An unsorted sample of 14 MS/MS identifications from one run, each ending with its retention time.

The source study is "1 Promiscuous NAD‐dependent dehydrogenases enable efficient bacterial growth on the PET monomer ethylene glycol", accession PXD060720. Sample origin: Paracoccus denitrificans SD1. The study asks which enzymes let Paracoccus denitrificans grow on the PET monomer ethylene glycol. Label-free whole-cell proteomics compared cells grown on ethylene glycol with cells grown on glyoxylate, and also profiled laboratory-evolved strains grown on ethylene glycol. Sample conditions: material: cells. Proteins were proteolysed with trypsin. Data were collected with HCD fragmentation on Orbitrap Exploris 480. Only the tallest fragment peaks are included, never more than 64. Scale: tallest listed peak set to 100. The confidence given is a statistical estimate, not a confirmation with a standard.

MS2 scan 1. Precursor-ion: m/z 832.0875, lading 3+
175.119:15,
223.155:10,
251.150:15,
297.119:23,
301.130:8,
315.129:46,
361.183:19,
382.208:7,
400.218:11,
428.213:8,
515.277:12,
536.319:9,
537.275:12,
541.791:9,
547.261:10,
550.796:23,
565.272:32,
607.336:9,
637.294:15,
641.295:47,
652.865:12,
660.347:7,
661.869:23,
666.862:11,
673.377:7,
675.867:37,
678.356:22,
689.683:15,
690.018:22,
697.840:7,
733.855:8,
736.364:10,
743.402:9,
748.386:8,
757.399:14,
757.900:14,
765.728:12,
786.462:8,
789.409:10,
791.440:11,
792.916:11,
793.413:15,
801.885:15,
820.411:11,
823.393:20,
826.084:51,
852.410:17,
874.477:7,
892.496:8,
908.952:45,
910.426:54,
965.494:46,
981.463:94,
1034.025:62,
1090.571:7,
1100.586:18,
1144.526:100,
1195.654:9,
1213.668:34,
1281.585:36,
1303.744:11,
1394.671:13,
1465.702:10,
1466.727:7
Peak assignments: 175.119 y1, 361.183 y3, 637.294 y5, 736.364 y6, 823.393 y7, 910.426 y8, 981.463 y9, 1144.526 y10, 1281.585 y11, 641.295 y11++, 1394.671 y12, 697.840 y12++, 1465.702 y13, 801.885 y14++, 852.410 y15++, 908.952 y16++, 965.494 y17++, 1034.025 y18++, 1090.571 y19++, 315.129 b3, 428.213 b4, 565.272 b5, 678.356 b6, 791.440 b7, 892.496 b8, 515.277 b9++, 1100.586 b10, 550.796 b10++, 1213.668 b11, 607.336 b11++, 675.867 b12++, 757.399 b13++, 792.916 b14++, 297.119 b3-H2O, 547.261 b5-H2O, 660.347 b6-H2O, 874.477 b8-H2O, 541.791 b10-H2O++, 1195.654 b11-H2O, 666.862 b12-H2O++, 748.386 b13-H2O++, 400.218 a4, 537.275 a5, 826.084 precursor-H2O+++, 223.155 IH-CO internal, 251.150 IH internal, 301.130 HY internal, 757.900 b13++ 13C, 793.413 b14++ 13C
Shortlist:
1. EANIHILTHALHYASSVFEGER (prob. 99%)
Retention time: 92.8 min

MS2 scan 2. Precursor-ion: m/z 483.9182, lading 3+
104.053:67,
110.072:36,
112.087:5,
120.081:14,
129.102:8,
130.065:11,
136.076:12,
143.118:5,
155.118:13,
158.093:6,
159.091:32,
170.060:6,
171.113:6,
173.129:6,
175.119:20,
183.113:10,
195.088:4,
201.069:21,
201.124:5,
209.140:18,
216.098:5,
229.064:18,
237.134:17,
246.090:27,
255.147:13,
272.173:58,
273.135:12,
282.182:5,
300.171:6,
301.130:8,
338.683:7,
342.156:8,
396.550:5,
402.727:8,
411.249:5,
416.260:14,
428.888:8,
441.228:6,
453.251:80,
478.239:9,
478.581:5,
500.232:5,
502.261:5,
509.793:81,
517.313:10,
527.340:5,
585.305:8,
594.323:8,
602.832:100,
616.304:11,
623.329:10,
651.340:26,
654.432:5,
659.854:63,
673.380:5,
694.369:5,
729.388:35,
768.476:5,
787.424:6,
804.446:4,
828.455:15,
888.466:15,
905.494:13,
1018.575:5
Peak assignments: 175.119 y1, 272.173 y2, 527.340 y4, 804.446 y6, 402.727 y6++, 905.494 y7, 453.251 y7++, 1018.575 y8, 509.793 y8++, 602.832 y9++, 659.854 y10++, 246.090 b2, 158.093 y1-NH3, 255.147 y2-NH3, 411.249 y3-NH3, 673.380 y5-NH3, 787.424 y6-NH3, 888.466 y7-NH3, 594.323 y9-NH3++, 651.340 y10-NH3++, 229.064 b2-NH3, 478.239 precursor-NH3+++, 216.098 TN internal, 273.135 NW-CO internal, 300.171 WI internal, 301.130 NW internal, 104.053 M immonium, 112.087 R-NH3 immonium, 136.076 Y immonium, 159.091 W immonium
Shortlist:
1. MNWITNYVRPR (prob. 99%)
Retention time: 60.7 min

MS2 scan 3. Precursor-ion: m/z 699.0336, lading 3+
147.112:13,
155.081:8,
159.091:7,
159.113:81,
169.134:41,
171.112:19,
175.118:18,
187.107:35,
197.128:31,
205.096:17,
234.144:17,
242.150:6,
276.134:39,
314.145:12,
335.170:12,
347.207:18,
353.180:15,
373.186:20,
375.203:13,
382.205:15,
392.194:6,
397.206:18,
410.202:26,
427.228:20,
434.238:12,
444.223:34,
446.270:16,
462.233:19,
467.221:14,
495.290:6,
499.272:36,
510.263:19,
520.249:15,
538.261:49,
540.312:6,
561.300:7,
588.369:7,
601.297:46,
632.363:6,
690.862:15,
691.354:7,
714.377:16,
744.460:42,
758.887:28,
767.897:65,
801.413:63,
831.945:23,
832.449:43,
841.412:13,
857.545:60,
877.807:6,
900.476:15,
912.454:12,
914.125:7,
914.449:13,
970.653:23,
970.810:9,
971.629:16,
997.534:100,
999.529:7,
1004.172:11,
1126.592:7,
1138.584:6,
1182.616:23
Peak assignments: 147.112 y1, 234.144 y2, 397.206 y3, 601.297 y5, 714.377 y6, 801.413 y7, 900.476 y8, 997.534 y9, 499.272 y9++, 1182.616 y12, 690.862 y14++, 767.897 y16++, 187.107 b2, 462.233 b5, 561.300 b6, 758.887 y16-H2O++, 373.186 b4-H2O, 444.223 b5-H2O, 159.113 a2, 434.238 a5, 155.081 PG internal, 169.134 VP-CO internal, 171.112 AV internal, 197.128 VP internal, 205.096 FG internal, 276.134 FGA internal, 353.180 PGPT internal, 375.203 VFGA internal, 410.202 PGPTG internal, 467.221 PGPTGG internal
Shortlist:
1. SVFGAVPGPTGGAPVSIGFYSK (prob. 99%)
Retention time: 84.2 min

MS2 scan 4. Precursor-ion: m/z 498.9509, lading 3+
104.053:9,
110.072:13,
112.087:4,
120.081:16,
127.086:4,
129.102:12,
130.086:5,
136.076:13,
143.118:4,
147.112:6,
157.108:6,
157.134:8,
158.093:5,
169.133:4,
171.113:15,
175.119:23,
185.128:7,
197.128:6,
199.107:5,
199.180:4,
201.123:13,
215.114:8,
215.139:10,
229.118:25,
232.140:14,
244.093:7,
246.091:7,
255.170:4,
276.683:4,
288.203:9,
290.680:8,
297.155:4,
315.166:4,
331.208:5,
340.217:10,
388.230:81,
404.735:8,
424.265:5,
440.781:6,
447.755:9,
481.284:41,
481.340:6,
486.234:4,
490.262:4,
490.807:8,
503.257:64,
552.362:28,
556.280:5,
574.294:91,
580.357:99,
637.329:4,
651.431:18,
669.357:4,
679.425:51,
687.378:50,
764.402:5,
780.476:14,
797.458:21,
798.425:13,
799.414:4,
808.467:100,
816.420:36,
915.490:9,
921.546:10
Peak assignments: 175.119 y1, 232.140 y2, 331.208 y3, 388.230 y4, 503.257 y5, 574.294 y6, 687.378 y7, 816.420 y8, 915.490 y9, 424.265 b4, 481.284 b5, 580.357 b6, 290.680 b6++, 679.425 b7, 340.217 b7++, 808.467 b8, 404.735 b8++, 921.546 b9, 157.108 y1-H2O, 158.093 y1-NH3, 215.114 y2-NH3, 486.234 y5-NH3, 556.280 y6-H2O, 552.362 a6, 651.431 a7, 780.476 a8, 143.118 IG-CO internal, 157.134 LA-CO internal, 171.113 IG internal, 185.128 LA internal, 201.123 VE-CO internal, 229.118 VE internal, 244.093 ADG internal, 112.087 R-NH3 immonium
Shortlist:
1. RGPIGVVELADGVGR (prob. 99%)
Retention time: 58.0 min

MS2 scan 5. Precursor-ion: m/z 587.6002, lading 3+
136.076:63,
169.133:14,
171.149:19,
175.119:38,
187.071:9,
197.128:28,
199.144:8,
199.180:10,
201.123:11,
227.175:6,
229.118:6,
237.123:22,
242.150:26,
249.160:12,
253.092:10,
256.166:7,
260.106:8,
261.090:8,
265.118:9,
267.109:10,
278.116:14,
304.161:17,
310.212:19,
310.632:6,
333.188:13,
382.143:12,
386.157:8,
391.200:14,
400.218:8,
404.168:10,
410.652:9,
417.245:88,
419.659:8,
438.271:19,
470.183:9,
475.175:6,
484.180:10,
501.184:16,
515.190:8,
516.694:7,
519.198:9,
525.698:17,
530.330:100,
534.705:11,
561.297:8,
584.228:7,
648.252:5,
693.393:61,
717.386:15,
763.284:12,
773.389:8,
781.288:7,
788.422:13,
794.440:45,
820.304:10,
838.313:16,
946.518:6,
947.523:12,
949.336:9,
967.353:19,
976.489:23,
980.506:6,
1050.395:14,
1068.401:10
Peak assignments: 175.119 y1, 304.161 y2, 417.245 y3, 530.330 y4, 693.393 y5, 794.440 y6, 980.506 y8, 267.109 b2, 404.168 b3, 519.198 b4, 781.288 b6, 838.313 b7, 419.659 b7++, 967.353 b8, 484.180 b8++, 1068.401 b9, 534.705 b9++, 400.218 y3-NH3, 386.157 b3-H2O, 501.184 b4-H2O, 648.252 b5-H2O, 763.284 b6-H2O, 382.143 b6-H2O++, 820.304 b7-H2O, 410.652 b7-H2O++, 949.336 b8-H2O, 475.175 b8-H2O++, 1050.395 b9-H2O, 525.698 b9-H2O++, 187.071 GE internal, 199.180 IL-CO internal, 227.175 IL internal, 237.123 TY-CO internal, 253.092 HD internal, 265.118 TY internal, 515.190 HDFD internal, 136.076 Y immonium
Shortlist:
1. EHHDFDGETYILER (prob. 99%)
Probably co-isolated: VVGMAGVLDSAR (2+), giving 199.144 b2, 256.166 b3, 333.188 y3, 561.297 y5, 717.386 y7, 788.422 y8, 976.489 y10
Retention time: 45.4 min

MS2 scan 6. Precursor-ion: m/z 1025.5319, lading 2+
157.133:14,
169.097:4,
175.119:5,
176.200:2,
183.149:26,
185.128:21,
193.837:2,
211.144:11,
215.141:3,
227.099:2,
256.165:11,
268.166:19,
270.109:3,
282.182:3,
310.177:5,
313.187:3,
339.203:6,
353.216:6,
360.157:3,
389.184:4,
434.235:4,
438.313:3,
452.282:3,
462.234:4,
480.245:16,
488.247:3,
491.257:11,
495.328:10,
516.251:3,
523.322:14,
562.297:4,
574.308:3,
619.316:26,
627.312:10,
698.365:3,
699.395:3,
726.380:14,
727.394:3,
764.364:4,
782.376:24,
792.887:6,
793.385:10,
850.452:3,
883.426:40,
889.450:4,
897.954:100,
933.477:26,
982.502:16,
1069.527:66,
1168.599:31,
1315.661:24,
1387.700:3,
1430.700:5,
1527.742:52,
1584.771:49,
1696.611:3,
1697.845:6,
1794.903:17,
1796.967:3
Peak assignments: 175.119 y1, 434.235 y4, 491.257 y5, 562.297 y6, 619.316 y7, 782.376 y8, 883.426 y9, 982.502 y10, 1069.527 y11, 1168.599 y12, 1315.661 y13, 1430.700 y14, 1527.742 y15, 764.364 y15++, 1584.771 y16, 792.887 y16++, 1697.845 y17, 1794.903 y18, 897.954 y18++, 933.477 y19++, 185.128 b2, 256.165 b3, 353.216 b4, 523.322 b6, 889.450 y18-NH3++, 157.133 a2, 495.328 a6, 169.097 AP internal, 183.149 PL-CO internal, 211.144 PL internal, 268.166 PLG internal, 270.109 GPD internal, 282.182 LAP internal, 339.203 APLG internal, 360.157 PDF internal, 480.245 PLGPD internal, 627.312 PLGPDF internal, 793.385 y16++ 13C
Shortlist:
1. ALAPLGPDFVSVTYGAGGTTR (prob. 99%)
Retention time: 80.8 min

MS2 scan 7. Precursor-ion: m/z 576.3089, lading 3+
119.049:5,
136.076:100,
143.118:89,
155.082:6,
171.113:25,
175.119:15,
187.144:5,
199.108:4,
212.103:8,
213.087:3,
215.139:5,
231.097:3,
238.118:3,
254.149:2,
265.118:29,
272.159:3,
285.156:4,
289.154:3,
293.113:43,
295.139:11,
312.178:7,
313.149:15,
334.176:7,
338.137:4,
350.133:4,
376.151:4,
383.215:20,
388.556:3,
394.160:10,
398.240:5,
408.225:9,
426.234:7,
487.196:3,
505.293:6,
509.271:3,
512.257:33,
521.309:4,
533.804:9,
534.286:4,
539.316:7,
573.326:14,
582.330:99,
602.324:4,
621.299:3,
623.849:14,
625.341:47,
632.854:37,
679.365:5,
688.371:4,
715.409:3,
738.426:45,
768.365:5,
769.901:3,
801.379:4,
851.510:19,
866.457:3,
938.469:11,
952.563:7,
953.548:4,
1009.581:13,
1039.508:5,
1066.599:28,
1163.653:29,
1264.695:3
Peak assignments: 175.119 y1, 312.178 y2, 383.215 y3, 512.257 y4, 625.341 y5, 738.426 y6, 851.510 y7, 952.563 y8, 1009.581 y9, 505.293 y9++, 1066.599 y10, 533.804 y10++, 1163.653 y11, 582.330 y11++, 1264.695 y12, 632.854 y12++, 171.113 b2, 334.176 b3, 573.326 y11-H2O++, 623.849 y12-H2O++, 688.371 y13-H2O++, 769.901 y14-H2O++, 143.118 a2, 155.082 PG internal, 187.144 TI-CO internal, 199.108 TP internal, 212.103 PGG internal, 213.087 ET-H2O internal, 215.139 TI internal, 231.097 ET internal, 254.149 GTI-H2O internal, 265.118 YE-CO internal, 272.159 GTI internal, 293.113 YE internal, 313.149 TPGG internal, 376.151 YET-H2O internal, 394.160 YET internal, 426.234 PGGTI internal, 539.316 PGGTIL internal, 136.076 Y immonium
Shortlist:
1. GIYETPGGTILLEAHR (prob. 99%)
Retention time: 61.3 min

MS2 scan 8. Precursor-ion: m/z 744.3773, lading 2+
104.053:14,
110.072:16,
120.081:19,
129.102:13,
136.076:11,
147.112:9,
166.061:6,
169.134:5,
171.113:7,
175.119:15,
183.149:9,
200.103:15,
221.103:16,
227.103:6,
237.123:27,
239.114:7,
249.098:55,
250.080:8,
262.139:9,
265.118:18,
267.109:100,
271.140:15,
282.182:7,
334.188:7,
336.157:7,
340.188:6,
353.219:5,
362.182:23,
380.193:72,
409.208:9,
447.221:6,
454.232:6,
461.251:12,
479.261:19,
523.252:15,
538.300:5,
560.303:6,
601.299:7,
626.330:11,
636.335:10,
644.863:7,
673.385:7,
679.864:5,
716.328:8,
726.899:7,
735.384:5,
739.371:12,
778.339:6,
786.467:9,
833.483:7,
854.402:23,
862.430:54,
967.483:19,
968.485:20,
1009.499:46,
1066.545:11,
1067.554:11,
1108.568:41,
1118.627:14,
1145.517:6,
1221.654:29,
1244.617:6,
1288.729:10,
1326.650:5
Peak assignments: 147.112 y1, 262.139 y2, 409.208 y3, 523.252 y4, 636.335 y5, 862.430 y7, 1009.499 y8, 1108.568 y9, 1221.654 y10, 679.864 y11++, 267.109 b2, 380.193 b3, 479.261 b4, 626.330 b5, 129.102 y1-H2O, 249.098 b2-H2O, 362.182 b3-H2O, 461.251 b4-H2O, 239.114 a2, 227.103 PE internal, 340.188 PEI internal, 454.232 PEIN internal, 601.299 PEINF internal, 716.328 PEINFD internal, 110.072 H immonium, 120.081 F immonium
Shortlist:
1. EHIVFPEINFDK (prob. 99%)
Retention time: 72.5 min

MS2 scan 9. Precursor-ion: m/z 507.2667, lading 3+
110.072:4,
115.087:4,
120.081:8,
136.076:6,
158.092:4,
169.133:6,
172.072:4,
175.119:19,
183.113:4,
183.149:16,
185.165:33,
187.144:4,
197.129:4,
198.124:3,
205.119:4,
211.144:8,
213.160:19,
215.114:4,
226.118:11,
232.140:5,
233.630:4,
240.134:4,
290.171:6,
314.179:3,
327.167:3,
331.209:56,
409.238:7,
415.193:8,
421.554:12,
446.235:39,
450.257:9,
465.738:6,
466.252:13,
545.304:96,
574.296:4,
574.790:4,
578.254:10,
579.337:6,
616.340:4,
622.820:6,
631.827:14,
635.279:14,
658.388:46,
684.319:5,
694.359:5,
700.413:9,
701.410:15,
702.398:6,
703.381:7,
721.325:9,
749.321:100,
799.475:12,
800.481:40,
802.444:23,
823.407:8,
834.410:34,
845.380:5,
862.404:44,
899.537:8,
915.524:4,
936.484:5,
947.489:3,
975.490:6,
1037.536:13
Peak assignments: 175.119 y1, 232.140 y2, 331.209 y3, 446.235 y4, 545.304 y5, 658.388 y6, 415.193 b3, 578.254 b4, 635.279 b5, 749.321 b6, 862.404 b7, 975.490 b8, 158.092 y1-NH3, 215.114 y2-NH3, 314.179 y3-NH3, 845.380 b7-NH3, 721.325 a6, 834.410 a7, 947.489 a8, 172.072 GN internal, 185.165 IV-CO internal, 213.160 IV internal, 136.076 Y immonium
Shortlist:
1. REEYGNIIVDVGR (prob. 99%)
Probably co-isolated: AGMPQTLEDLGPHR (3+), giving 466.252 y4, 579.337 y5, 694.359 y6, 823.407 y7, 936.484 y8, 1037.536 y9
Retention time: 50.1 min

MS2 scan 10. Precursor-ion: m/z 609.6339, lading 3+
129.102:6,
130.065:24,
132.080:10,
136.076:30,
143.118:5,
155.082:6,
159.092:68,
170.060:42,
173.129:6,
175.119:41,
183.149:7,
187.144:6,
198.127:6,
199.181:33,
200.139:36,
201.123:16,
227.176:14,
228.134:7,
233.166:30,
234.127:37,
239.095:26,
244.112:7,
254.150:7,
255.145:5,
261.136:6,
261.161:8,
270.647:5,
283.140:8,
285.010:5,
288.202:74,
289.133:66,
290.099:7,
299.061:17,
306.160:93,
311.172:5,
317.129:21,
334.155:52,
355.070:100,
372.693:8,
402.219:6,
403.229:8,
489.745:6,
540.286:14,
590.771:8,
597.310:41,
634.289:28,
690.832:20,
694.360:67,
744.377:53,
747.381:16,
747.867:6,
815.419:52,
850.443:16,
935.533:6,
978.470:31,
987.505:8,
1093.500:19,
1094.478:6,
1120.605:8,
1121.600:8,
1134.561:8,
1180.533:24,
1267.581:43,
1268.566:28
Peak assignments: 175.119 y1, 288.202 y2, 403.229 y3, 540.286 y4, 270.647 y4++, 597.310 y5, 744.377 y6, 372.693 y6++, 815.419 y7, 978.470 y8, 489.745 y8++, 1093.500 y9, 1180.533 y10, 590.771 y10++, 1267.581 y11, 634.289 y11++, 690.832 y12++, 747.381 y13++, 334.155 b2, 306.160 a2, 173.129 LS-CO internal, 199.181 IL-CO internal, 201.123 LS internal, 227.176 IL internal, 233.166 FI-CO internal, 261.161 FI internal, 290.099 SSD internal, 136.076 Y immonium, 159.092 W immonium
Shortlist:
1. WFILSSDYAFGHDLR (prob. 99%)
Retention time: 90.1 min

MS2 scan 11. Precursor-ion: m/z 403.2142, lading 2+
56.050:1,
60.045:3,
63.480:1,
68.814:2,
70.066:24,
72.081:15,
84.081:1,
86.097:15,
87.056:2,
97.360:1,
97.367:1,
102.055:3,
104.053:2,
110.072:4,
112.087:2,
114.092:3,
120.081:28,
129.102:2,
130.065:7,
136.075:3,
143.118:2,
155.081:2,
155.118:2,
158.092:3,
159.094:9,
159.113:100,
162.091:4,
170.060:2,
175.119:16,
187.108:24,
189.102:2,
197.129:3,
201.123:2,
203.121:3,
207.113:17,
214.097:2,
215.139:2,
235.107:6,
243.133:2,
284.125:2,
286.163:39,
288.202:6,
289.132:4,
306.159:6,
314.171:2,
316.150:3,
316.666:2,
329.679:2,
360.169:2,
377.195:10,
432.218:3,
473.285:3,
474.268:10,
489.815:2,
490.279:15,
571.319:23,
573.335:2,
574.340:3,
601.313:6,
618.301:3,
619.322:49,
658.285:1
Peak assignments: 175.119 y1, 306.159 y2, 377.195 y3, 490.279 y4, 619.322 y5, 187.108 b2, 316.150 b3, 158.092 y1-NH3, 289.132 y2-NH3, 360.169 y3-NH3, 601.313 y5-H2O, 60.045 a1, 159.113 a2, 215.139 EL-CO internal, 243.133 EL internal, 314.171 ELA internal, 72.081 V immonium, 86.097 L/I immonium, 102.055 E immonium, 104.053 M immonium, 112.087 R-NH3 immonium
Shortlist:
1. SVELAMR (prob. 99%)
Retention time: 29.8 min

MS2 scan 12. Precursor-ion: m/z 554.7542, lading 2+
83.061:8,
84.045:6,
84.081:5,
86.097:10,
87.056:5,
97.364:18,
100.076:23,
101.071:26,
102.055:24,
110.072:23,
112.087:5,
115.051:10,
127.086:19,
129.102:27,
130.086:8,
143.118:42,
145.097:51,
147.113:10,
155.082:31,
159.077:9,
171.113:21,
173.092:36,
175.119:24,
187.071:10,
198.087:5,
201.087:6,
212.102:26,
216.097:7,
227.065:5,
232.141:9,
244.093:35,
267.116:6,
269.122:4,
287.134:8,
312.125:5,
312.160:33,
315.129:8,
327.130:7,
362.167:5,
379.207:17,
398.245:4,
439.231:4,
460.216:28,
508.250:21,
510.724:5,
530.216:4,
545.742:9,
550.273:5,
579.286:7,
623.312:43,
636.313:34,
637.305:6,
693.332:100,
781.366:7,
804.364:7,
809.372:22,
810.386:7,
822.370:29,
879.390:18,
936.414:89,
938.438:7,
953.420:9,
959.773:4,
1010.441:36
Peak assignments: 175.119 y1, 232.141 y2, 379.207 y3, 508.250 y4, 579.286 y5, 636.313 y6, 693.332 y7, 822.370 y8, 879.390 y9, 936.414 y10, 173.092 b2, 287.134 b4, 530.216 b7, 804.364 y8-H2O, 510.724 y11-NH3++, 155.082 b2-H2O, 212.102 b3-H2O, 269.122 b4-H2O, 145.097 a2, 545.742 precursor-H2O++, 87.056 GG-CO internal, 115.051 GG internal, 159.077 TG internal, 187.071 GE internal, 198.087 TGG-H2O internal, 201.087 AE internal, 216.097 TGG internal, 244.093 GGE internal, 315.129 EGGA internal, 84.045 E-H2O immonium, 102.055 E immonium, 112.087 R-NH3 immonium
Shortlist:
1. ATGGEGGAEFGR (prob. 99%)
Retention time: 16.2 min

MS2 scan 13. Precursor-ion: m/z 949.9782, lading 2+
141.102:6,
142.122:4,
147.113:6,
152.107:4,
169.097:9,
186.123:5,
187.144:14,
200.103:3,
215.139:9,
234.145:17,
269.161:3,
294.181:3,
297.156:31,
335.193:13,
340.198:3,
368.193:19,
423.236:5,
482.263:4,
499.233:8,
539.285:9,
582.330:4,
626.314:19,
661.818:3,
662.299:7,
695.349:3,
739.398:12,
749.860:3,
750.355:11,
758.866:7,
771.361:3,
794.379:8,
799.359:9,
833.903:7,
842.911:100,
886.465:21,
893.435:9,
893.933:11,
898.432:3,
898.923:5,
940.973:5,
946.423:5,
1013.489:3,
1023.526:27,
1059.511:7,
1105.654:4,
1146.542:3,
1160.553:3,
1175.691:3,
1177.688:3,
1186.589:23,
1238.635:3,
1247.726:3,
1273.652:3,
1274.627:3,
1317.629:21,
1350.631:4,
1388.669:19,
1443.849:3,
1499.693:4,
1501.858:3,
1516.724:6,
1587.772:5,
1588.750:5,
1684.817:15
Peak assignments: 147.113 y1, 234.145 y2, 335.193 y3, 482.263 y4, 539.285 y5, 626.314 y6, 739.398 y7, 886.465 y8, 1023.526 y9, 1186.589 y10, 1317.629 y11, 1388.669 y12, 1516.724 y13, 758.866 y13++, 1587.772 y14, 794.379 y14++, 1684.817 y15, 842.911 y15++, 893.435 y16++, 215.139 b2, 582.330 b6, 1013.489 b9, 1160.553 b10, 1273.652 b11, 1499.693 y13-NH3, 749.860 y13-H2O++, 750.355 y13-NH3++, 833.903 y15-H2O++, 294.181 b3-H2O, 695.349 b7-H2O, 187.144 a2, 940.973 precursor-H2O++, 141.102 PA-CO internal, 169.097 PA internal, 200.103 AQ internal, 297.156 PAQ internal, 368.193 PAQA internal, 499.233 PAQAM internal, 662.299 PAQAMY internal, 893.933 y16++ 13C
Shortlist:
1. LTPAQAMYHFLSGFTSK (prob. 99%)
Retention time: 108.9 min

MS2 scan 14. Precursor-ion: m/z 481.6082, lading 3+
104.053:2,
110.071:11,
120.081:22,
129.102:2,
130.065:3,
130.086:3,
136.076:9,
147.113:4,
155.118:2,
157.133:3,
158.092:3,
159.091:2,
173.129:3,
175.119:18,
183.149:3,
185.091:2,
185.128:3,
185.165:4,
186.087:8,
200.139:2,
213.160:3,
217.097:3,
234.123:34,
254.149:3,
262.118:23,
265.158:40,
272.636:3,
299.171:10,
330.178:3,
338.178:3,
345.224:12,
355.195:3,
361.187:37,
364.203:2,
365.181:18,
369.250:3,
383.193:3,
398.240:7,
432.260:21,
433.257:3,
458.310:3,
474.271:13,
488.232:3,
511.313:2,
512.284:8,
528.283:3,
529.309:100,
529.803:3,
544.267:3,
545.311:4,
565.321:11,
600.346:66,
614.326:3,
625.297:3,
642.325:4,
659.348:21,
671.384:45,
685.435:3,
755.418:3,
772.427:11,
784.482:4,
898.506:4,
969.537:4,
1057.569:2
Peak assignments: 175.119 y1, 345.224 y3, 432.260 y4, 529.309 y5, 265.158 y5++, 600.346 y6, 671.384 y7, 898.506 y9, 969.537 y10, 262.118 b2, 361.187 b3, 474.271 b4, 545.311 b5, 659.348 b6, 772.427 b7, 158.092 y1-NH3, 512.284 y5-NH3, 528.283 b5-NH3, 642.325 b6-NH3, 234.123 a2, 157.133 IA-CO internal, 185.091 PS internal, 185.128 IA internal, 185.165 VI-CO internal, 186.087 AN internal, 213.160 VI internal, 299.171 IAN internal, 355.195 PSGL internal, 398.240 VIAN internal, 120.081 F immonium
Shortlist:
1. NFVIANIAAPSGLR (prob. 99%)
Retention time: 76.1 min